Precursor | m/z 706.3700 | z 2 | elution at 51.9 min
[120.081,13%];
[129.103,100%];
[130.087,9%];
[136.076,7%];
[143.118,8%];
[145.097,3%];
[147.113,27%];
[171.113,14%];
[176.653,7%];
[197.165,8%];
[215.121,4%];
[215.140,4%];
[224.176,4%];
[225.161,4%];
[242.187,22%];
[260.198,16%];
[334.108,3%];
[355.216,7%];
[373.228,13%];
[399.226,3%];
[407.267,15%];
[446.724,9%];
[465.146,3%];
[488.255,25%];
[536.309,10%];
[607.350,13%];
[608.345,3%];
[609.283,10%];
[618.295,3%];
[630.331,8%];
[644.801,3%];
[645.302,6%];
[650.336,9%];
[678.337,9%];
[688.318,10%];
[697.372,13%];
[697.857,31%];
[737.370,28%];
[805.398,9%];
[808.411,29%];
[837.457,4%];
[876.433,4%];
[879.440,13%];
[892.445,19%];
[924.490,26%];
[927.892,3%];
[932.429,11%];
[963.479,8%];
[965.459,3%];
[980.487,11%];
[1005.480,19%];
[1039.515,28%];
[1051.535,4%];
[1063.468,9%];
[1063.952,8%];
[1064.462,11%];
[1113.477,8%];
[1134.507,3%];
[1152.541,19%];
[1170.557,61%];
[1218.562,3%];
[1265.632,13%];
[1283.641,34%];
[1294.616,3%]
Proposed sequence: KLMDSMVAEFLK
Confidence in the match: very high
Molecular formula: C63H106N14O18S2; Monoisotopic mass: 1410.7251 Da; Error: +0.2 ppm; Intensity explained: 68%; Cleavages seen: 10 of 11; Source protein: Adenylyl cyclase-associated protein 2 (CAP2, P40123); Species: Homo sapiens; Precursor neutral mass: 1410.725 Da; Residues the ladder does not order: M6-V7
Annotation:
[120.081,13%] immonium F;
[129.103,100%] y1-H2O;
[130.087,9%] y1-NH3;
[136.076,7%] ?;
[143.118,8%] internal-VA-CO;
[145.097,3%] ?;
[147.113,27%] y1;
[171.113,14%] internal-VA;
[176.653,7%] ?;
[197.165,8%] ?;
[215.121,4%] ?;
[215.140,4%] ?;
[224.176,4%] b2-H2O;
[225.161,4%] b2-NH3;
[242.187,22%] b2;
[260.198,16%] y2;
[334.108,3%] internal-MDS;
[355.216,7%] b3-H2O;
[373.228,13%] b3;
[399.226,3%] ?;
[407.267,15%] y3;
[446.724,9%] ?;
[465.146,3%] internal-MDSM;
[488.255,25%] b4;
[536.309,10%] y4;
[607.350,13%] y5;
[608.345,3%] ?;
[609.283,10%] ?;
[618.295,3%] ?;
[630.331,8%] ?;
[644.801,3%] ?;
[645.302,6%] ?;
[650.336,9%] ?;
[678.337,9%] ?;
[688.318,10%] b6-H2O;
[697.372,13%] precursor-H2O^2;
[697.857,31%] precursor-NH3^2;
[737.370,28%] ?;
[805.398,9%] b7;
[808.411,29%] ?;
[837.457,4%] y7;
[876.433,4%] b8;
[879.440,13%] ?;
[892.445,19%] ?;
[924.490,26%] y8;
[927.892,3%] ?;
[932.429,11%] ?;
[963.479,8%] ?;
[965.459,3%] ?;
[980.487,11%] ?;
[1005.480,19%] b9;
[1039.515,28%] y9;
[1051.535,4%] ?;
[1063.468,9%] ?;
[1063.952,8%] ?;
[1064.462,11%] ?;
[1113.477,8%] ?;
[1134.507,3%] ?;
[1152.541,19%] b10;
[1170.557,61%] y10;
[1218.562,3%] ?;
[1265.632,13%] b11;
[1283.641,34%] y11;
[1294.616,3%] ?

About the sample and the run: Sample: Homo sapiens. Dissociation method: HCD.